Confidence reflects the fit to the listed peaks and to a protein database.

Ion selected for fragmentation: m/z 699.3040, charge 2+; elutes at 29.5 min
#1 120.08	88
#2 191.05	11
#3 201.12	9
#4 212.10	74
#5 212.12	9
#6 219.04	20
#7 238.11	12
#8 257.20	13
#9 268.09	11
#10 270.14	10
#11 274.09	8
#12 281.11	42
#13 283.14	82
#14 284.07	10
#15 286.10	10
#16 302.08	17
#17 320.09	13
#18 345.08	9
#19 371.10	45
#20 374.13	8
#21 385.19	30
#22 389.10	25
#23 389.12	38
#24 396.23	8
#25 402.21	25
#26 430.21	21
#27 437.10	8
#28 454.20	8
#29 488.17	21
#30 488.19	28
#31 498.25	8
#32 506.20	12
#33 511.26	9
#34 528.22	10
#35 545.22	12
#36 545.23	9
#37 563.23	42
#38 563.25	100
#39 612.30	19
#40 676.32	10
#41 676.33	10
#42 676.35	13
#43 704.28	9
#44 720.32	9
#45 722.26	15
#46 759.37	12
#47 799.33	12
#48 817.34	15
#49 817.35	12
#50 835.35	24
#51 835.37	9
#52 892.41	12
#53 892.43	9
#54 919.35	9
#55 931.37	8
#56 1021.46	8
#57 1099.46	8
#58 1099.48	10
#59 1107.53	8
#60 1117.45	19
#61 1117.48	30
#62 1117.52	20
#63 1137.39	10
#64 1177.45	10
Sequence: DCTSVTDLPNAFD
Confidence: 99%
Modifications: none; Formula: C58H88N14O24S; Matched intensity: 55%; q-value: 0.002; Protein match: CD44 antigen (CD44, P16070); Position in protein: 128-140; Taxon: Homo sapiens; Residues whose order the peaks leave open: D1-C2, S4-V5, T6-D7, P9-A11, F12-D13
Peaks accounted for:
y_2 +FD 281.11
y_5 +PNA 563.25
y_6 +L 676.33
y_8 +TD 892.41
b_2 +DC 219.04
b_3 +T 320.09
b_5 +SV 506.20
b_7 +TD 722.26
b_8 +L 835.35
b_11 +PNA 1117.48
y_5-H2O 545.23
b_3-H2O 302.08
b_4-H2O 389.12
b_5-H2O 488.19
b_7-H2O 704.28
b_8-H2O 817.34
b_11-H2O 1099.48
a_2 191.05
internal VT 201.12
internal PN 212.10
internal PNA 283.14
internal PNAF 430.21
imm(F) 120.08

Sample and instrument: Material from Homo sapiens was analysed. Was there a digestion step? No, the peptides were measured without protease treatment. The instrument in this experiment was TripleTOF 5600.